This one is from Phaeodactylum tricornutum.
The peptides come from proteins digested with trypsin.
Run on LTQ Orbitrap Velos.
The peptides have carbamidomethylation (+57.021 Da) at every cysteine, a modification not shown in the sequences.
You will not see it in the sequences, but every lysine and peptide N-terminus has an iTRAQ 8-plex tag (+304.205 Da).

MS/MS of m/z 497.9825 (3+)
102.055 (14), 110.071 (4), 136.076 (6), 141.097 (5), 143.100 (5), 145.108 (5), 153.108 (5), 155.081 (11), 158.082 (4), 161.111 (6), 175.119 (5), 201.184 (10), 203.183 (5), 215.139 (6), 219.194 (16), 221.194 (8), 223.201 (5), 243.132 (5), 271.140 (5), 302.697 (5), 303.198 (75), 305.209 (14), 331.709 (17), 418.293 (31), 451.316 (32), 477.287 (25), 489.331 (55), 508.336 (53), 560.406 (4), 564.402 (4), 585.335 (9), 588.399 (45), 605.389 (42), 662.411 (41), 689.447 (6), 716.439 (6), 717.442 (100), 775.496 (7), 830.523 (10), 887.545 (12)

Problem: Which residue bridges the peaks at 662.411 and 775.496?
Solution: The distance between the peaks is 113.085, which fits the residue mass of leucine or isoleucine (L/I), 113.084.

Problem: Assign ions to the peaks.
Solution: 102.055 -> imm(E), 155.081 -> internal-GP, 215.139 -> internal-EI-CO, 243.132 -> internal-EI, 303.198 -> y3++, 305.209 -> intact tag, 331.709 -> y4++, 418.293 -> b1, 451.316 -> y1, 489.331 -> b2, 508.336 -> y2, 560.406 -> a3, 588.399 -> b3, 605.389 -> y3, 662.411 -> y4, 689.447 -> a4, 717.442 -> b4, 775.496 -> y5, 830.523 -> b5, 887.545 -> b6

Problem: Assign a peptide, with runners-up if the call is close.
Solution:
1. LAVEIGPGK - 99%